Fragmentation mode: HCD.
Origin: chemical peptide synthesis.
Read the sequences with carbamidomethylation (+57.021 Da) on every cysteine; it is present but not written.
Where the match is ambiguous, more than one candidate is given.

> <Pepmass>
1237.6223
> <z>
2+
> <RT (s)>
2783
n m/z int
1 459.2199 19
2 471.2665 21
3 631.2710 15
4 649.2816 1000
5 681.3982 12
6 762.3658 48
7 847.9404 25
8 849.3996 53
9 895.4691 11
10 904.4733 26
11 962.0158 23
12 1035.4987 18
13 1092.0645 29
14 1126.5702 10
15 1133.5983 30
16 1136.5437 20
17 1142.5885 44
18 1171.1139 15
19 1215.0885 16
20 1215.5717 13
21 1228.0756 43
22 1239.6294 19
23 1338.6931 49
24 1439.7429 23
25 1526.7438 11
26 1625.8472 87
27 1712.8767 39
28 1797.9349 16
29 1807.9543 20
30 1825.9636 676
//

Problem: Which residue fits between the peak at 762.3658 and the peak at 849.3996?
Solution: Between the peaks lies a gap of 87.0338, matching serine (S), for which the residue mass is 87.0320.

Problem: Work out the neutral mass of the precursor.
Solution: Evaluating 2 × (m/z − 1.00728) gives 2473.230 Da.

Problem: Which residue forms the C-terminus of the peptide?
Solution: Aspartate [D].

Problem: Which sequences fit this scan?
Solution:
* VRSQPLTNDDLVTSVSLPPYTGD: 99%

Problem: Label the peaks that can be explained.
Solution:
649.2816 y6
762.3658 y7
849.3996 y8
1035.4987 y10
1136.5437 y11
471.2665 b4
681.3982 b6
1239.6294 b11
1338.6931 b12
1439.7429 b13
1625.8472 b15
1712.8767 b16
1825.9636 b17
962.0158 b18(2+)
1092.0645 b20(2+)
1142.5885 b21(2+)
1171.1139 b22(2+)
631.2710 y6-18
847.9404 b16-18(2+)
1807.9543 b17-18
904.4733 b17-18(2+)
1133.5983 b21-18(2+)
459.2199 internal PPYT

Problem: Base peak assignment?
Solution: m/z 649.2816 is due to y6, that is, the last 6 residues (PPYTGD), charge 1+.

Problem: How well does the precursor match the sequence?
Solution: The error is -1.5 ppm, given a calculated m/z of 1237.6241.